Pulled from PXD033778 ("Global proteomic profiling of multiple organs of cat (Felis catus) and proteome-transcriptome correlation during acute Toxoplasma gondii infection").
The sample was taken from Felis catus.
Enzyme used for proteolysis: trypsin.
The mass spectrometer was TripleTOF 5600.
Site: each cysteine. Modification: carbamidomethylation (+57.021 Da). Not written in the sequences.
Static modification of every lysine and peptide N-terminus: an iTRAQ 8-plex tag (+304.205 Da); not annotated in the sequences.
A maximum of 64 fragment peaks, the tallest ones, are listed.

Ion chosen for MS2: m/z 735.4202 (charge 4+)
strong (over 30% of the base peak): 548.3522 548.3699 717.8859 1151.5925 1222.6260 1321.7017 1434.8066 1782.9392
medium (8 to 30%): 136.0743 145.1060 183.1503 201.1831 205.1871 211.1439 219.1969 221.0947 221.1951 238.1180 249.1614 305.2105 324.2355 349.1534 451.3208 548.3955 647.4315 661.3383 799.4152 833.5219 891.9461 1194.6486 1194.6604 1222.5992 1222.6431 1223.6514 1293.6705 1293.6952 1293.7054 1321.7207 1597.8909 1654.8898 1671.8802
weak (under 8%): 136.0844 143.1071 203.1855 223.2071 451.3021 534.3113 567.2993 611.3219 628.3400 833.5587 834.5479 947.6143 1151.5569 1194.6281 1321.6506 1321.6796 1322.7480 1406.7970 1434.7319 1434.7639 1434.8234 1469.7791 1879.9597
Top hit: SRPSSTSSGAVLYGQPLLVSVPK (near certain, 99%)
Chemical formula: C117[13C]14H220N34[15N]2O39 | Calculated mass: 2937.6749 Da | Error: -7.9 ppm | Matched intensity: 61% | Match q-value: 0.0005 | Neutral mass: 2937.652 Da
Fragment matches: {"y1": 451.3208, "y2": 548.3699, "y3": 647.4315, "b2": 548.3522, "b9": 1151.5925, "b10": 1222.6260, "b11": 1321.7017, "b12": 1434.8066, "b12++": 717.8859, "b13++": 799.4152, "b14": 1654.8898, "b15": 1782.9392, "b16": 1879.9597, "b9-H2O++": 567.2993, "a10": 1194.6281, "a11": 1293.7054, "a12": 1406.7970, "PL-CO internal": 183.1503, "PL internal": 211.1439, "imm(Y)": 136.0743, "whole tag": 305.2105}